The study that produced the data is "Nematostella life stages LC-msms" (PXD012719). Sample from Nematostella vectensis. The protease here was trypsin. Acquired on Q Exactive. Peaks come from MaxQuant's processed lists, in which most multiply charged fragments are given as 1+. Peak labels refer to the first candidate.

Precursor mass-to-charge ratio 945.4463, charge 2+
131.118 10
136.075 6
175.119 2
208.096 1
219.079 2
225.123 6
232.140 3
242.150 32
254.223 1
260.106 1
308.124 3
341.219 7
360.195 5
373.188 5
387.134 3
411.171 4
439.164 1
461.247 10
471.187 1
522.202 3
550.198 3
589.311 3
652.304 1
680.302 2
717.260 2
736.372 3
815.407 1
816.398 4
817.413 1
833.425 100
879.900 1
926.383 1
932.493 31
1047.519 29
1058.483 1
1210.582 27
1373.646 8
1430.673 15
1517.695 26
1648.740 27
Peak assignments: 136.075 imm(Y); 175.119 y1; 219.079 internal-MS; 225.123 b2-17; 232.140 y2; 242.150 b2; 260.106 internal-QM; 308.124 internal-SGY; 360.195 y3; 373.188 b3; 439.164 internal-MSGY; 461.247 y4; 471.187 internal-SGYY; 589.311 y5; 680.302 b6; 736.372 y6; 815.407 y7-18; 816.398 y7-17; 833.425 y7; 879.900 y15-18^2+; 932.493 y8; 1047.519 y9; 1210.582 y10; 1373.646 y11; 1430.673 y12; 1517.695 y13; 1648.740 y14
Proposed peptides:
1. LQMSGYYDVPFQTQGR	very high
Modifications: none | Theoretical neutral mass: 1888.8778 Da | Backbone bonds with an ion: 14 of 15 | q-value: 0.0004 | Organism: Nematostella vectensis | Measured neutral mass: 1888.878 Da